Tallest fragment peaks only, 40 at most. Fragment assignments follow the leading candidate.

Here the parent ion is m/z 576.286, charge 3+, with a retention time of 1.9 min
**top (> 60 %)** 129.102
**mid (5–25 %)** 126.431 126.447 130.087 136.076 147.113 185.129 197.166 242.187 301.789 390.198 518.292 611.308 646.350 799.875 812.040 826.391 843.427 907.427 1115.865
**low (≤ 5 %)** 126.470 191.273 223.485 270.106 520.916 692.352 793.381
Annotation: y1 +K (147.113), y3 +NE (390.198), y4 +K (518.292), y5 +Q (646.350), y6 +M(+15.99) (793.381), y7 +N (907.427), y13^2 (799.875), b2 +KL (242.187), b6 (692.352), y1-H2O (129.102), y1-NH3 (130.087), y7-CH4SO (843.427), Imm-Y (136.076)
Matches:
1. KLAESYQNM(+15.99)QKNEK [99%]
Modified residues: oxidation on M9 | Cleavages seen: 9 of 13

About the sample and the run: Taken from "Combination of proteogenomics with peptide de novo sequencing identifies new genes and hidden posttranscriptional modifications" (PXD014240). The origin of the sample is Sordaria macrospora. The protein sample was treated with trypsin for digestion.